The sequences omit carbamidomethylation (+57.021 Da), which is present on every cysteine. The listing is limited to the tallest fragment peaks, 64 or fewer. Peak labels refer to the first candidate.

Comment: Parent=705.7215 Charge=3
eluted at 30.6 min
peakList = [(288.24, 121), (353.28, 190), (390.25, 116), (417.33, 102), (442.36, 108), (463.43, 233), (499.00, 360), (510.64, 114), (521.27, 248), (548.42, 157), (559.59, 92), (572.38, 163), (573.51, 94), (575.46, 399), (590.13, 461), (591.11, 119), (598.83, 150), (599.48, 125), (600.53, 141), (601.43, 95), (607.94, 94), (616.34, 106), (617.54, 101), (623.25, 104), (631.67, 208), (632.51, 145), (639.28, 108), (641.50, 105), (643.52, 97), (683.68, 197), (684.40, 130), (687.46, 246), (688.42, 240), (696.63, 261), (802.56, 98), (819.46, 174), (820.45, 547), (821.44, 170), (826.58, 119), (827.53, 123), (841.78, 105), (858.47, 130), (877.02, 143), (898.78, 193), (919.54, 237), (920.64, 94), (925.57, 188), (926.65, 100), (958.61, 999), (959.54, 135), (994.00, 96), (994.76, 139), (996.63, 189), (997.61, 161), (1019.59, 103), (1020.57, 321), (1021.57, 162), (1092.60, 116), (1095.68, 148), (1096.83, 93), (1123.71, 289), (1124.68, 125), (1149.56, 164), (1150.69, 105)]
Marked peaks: 820.45 (y7), 590.13 (b11-H2O++), 499.00 (b9++), 1020.57 (y9), 919.54 (y8), 463.43 (b8++), 898.78 (y17++), 353.28 (y6++), 996.63 (b9), 925.57 (b8), 821.44 (y7 isotope), 572.38 (y5-H2O), 1021.57 (y9 isotope), 548.42 (b10++), 598.83 (b11++), 1095.68 (b10), 826.58 (b7), 390.25 (y3), 616.34 (b5), 417.33 (b3), 926.65 (b8 isotope), 920.64 (y8 isotope), 1096.83 (b10 isotope)
Call: YRPQAPIVAVTVN[+0.9840]DSISRK
Confidence: strong, 90%
Other possibilities: YRPQAPIVAVTVNDSISR[+0.9840]K (very weak, 10%)
Elemental formula: C93H155N27O29
Precursor error: -2.7 ppm
Backbone bonds with an ion: 11 of 18
Organism: Bacillus subtilis

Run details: The sample is from Bacillus subtilis subsp. subtilis str. 168. Conditions of this sample: strain: 168 trp+; material: cells (intracellular proteins); extract: Lys-C digest; method: LTQ Orbitrap Elite, CID. Fragmentation | CID. Fragment tolerance: 0.5 m/z.